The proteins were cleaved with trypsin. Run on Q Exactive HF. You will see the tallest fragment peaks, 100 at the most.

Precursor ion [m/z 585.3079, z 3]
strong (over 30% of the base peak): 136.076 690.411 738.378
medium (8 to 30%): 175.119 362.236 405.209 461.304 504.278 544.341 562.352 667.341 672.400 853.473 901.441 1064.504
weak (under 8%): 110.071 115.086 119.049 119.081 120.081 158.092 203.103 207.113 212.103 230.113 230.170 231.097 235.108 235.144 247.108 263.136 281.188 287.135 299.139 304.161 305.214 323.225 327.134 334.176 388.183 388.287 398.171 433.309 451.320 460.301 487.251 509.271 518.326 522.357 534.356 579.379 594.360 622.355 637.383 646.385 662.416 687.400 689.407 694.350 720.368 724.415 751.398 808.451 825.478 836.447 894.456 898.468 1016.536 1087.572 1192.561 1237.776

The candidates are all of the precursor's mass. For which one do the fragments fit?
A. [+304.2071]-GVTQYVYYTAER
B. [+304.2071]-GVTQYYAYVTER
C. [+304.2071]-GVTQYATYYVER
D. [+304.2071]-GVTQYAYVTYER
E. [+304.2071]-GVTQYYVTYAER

Answer: B ([+304.2071]-GVTQYYAYVTER). Totals of matched b and y ions: 10 for A, 17 for B, 10 for C, 13 for D and 12 for E.

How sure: 99%
Fragment assignments: 175.119 [y1]; 304.161 [y2]; 405.209 [y3]; 504.278 [y4]; 667.341 [y5]; 334.176 [y5++]; 738.378 [y6]; 901.441 [y7]; 1064.504 [y8]; 1192.561 [y9]; 362.236 [b1]; 461.304 [b2]; 562.352 [b3]; 690.411 [b4]; 853.473 [b5]; 1016.536 [b6]; 1087.572 [b7]; 158.092 [y1-NH3]; 287.135 [y2-NH3]; 388.183 [y3-NH3]; 487.251 [y4-NH3]; 720.368 [y6-H2O]; 544.341 [b3-H2O]; 672.400 [b4-H2O]; 836.447 [b5-NH3]; 433.309 [a2]; 534.356 [a3]; 662.416 [a4]; 825.478 [a5]; 203.103 [internal TE-CO]; 207.113 [internal YA-CO]; 212.103 [internal TQ-H2O]; 230.113 [internal TQ]; 231.097 [internal TE]; 235.108 [internal YA]; 299.139 [internal YY-CO]; 327.134 [internal YY]; 398.171 [internal YYA]; 136.076 [Y immonium]; 305.214 [tag ion]